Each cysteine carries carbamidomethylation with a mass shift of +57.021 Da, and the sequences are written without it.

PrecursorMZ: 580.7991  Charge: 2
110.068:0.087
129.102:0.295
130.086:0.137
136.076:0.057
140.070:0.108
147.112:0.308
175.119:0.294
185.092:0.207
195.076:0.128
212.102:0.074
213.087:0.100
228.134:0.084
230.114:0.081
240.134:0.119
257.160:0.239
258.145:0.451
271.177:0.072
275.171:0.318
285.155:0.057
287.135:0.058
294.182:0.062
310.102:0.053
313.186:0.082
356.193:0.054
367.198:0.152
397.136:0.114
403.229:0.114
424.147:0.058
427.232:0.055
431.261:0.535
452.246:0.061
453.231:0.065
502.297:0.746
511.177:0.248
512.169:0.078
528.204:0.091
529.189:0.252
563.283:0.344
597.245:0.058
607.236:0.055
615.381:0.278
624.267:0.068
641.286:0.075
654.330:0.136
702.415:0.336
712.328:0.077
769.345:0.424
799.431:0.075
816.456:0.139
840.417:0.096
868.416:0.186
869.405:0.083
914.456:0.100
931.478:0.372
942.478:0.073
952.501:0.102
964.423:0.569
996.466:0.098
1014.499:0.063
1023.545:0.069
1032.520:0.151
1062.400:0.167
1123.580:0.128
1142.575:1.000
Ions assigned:
502.297: y5
431.261: y4
258.145: y2-NH3
769.345: b8-H2O
931.478: y9
702.415: y7
275.171: y2
147.112: y1
129.102: y1-H2O
615.381: y6
529.189: b5-NH3
257.160: y2-H2O
868.416: b9-H2O
1032.520: y10
816.456: y8
130.086: y1-NH3
914.456: y9-NH3
213.087: b2-NH3
996.466: b10-H2O
528.204: b5-H2O
228.134: int. VQ
869.405: b9-NH3
230.114: b2
712.328: b7-H2O
799.431: y8-NH3
641.286: b6-H2O
212.102: b2-H2O
285.155: int. GVQ
356.193: int. AGVQ
Potential peptides:
#1 QTDNSLAGVQK (secure)
Molecular formula: C47H81N15O19
Precursor error: +0.3 ppm
Matched intensity: 54%
Bond coverage: 9 of 10
Precursor neutral mass: 1159.584 Da
Stretches of unproven order: G8-V9

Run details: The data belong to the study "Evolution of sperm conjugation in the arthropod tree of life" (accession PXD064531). Sample conditions: organism: Cuerna striata; material: spermatostyles (pooled from several males); extract: SDS-PAGE gel slice, in-gel tryptic digest; fraction: gel slice 2. Digestion was done with trypsin. Instrument of acquisition: Orbitrap Fusion Lumos.